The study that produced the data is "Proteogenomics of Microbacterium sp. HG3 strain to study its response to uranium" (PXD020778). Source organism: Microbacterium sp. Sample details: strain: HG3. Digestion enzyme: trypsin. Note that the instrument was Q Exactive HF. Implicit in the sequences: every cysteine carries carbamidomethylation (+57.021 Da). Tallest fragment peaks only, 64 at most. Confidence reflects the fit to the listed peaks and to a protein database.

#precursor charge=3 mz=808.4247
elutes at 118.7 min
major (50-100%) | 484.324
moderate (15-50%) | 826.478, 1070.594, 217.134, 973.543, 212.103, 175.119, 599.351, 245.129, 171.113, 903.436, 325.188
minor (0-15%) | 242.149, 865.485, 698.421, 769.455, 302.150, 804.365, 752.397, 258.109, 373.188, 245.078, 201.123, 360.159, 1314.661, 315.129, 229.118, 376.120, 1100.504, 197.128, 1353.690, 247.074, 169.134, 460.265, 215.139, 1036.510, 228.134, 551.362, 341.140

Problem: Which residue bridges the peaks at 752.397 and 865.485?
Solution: gap=113.088; residue=leucine or isoleucine (L/I); residue mass=113.084

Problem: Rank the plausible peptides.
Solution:
1. GLAADPNILLMDEPFGAVDPIVR [high, 99%]

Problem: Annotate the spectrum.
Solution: 175.12 -> y1 +R; 484.32 -> y4 +PIV; 599.35 -> y5 +D; 698.42 -> y6 +V; 769.46 -> y7 +A; 826.48 -> y8 +G; 973.54 -> y9 +F; 1070.59 -> y10 +P; 1314.66 -> y12 +DE; 171.11 -> b2 +GL; 242.15 -> b3 +A; 752.40 -> b8; 865.49 -> b9 +L; 1353.69 -> b13; 212.10 -> internal PN; 217.13 -> internal PF-CO; 228.13 -> internal NI; 245.08 -> internal DE; 245.13 -> internal PF; 247.07 -> internal MD; 258.11 -> internal AAD; 302.15 -> internal PFG; 325.19 -> internal PNI; 360.16 -> internal LMD; 373.19 -> internal PFGA; 376.12 -> internal MDE

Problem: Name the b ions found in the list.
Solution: b2, b3, b8, b9 and b13.

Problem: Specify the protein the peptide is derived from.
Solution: ABC-type quaternary amine transporter (DC432_08885, A0A2T7WGK8, Microbacterium testaceum), residues 149 to 171; it is shared, with other genes numbering 6.

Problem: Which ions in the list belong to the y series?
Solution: y1, y4, y5, y6, y7, y8, y9, y10 and y12.